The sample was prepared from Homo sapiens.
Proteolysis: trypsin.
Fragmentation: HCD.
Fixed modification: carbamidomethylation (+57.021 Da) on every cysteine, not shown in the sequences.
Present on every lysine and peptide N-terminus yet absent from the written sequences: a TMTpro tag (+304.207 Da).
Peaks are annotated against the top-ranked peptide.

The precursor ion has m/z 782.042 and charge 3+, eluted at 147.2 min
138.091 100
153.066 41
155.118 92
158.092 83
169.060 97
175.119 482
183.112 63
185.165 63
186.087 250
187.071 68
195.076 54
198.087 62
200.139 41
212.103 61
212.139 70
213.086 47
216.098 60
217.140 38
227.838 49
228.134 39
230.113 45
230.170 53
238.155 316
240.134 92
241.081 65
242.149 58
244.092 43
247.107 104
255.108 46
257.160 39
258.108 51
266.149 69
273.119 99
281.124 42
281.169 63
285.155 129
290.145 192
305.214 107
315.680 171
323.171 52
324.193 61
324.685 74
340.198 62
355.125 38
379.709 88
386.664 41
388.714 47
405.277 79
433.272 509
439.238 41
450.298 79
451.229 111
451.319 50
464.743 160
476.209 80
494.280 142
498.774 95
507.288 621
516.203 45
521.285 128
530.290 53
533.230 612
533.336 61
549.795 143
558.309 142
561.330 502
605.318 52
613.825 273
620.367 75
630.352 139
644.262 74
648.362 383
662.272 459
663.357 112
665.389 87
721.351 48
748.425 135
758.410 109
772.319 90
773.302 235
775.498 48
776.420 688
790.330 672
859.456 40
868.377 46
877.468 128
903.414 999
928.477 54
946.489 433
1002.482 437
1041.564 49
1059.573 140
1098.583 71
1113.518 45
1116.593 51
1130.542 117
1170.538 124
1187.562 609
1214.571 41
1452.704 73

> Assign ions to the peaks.
175.119 y1+ +R, 290.145 y2+ +D, 476.209 y4+ +GE, 533.230 y5+ +G, 662.272 y6+ +E, 790.330 y7+ +Q, 903.414 y8+ +I, 1002.482 y9+ +V, 1130.542 y10+ +Q, 1187.562 y11+ +G, 433.272 b1+ +Q, 561.330 b2+ +Q, 648.362 b3+ +S, 776.420 b4+ +Q, 877.468 b5+ +T, 1214.571 b8+ +S(+79.97)IG, 158.092 y1-NH3+, 273.119 y2-NH3+, 516.203 y5-NH3+, 644.262 y6-H2O+, 772.319 y7-H2O+, 773.302 y7-NH3+, 386.664 y7-H2O++, 1113.518 y10-NH3+, 1170.538 y11-NH3+, 630.352 b3-H2O+, 758.410 b4-H2O+, 859.456 b5-H2O+, 946.489 b6-H3PO4+, 1059.573 b7-H3PO4+, 1116.593 b8-H3PO4+, 405.277 a1+, 533.336 a2+, 620.367 a3+, 748.425 a4+, 169.060 internal EG-H2O, 186.087 internal GQ, 187.071 internal EG, 198.087 internal QS-H2O, 200.139 internal QV-CO, 212.103 internal QT-H2O, 216.098 internal QS, 228.134 internal QV, 230.113 internal QT, 242.149 internal IQ, 244.092 internal EGG, 258.108 internal QE, 285.155 internal GQV, 305.214 intact tag

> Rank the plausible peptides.
QQSQTS(+79.97)IGQVIQEGGEDR
Confidence: 0.99

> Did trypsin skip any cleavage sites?
No, none.

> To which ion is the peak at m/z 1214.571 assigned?
At m/z 1214.571: b8+, corresponding to the first 8 residues (QQSQTSIG), charge 1+.

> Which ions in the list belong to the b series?
b1, b2, b3, b4, b5 and b8.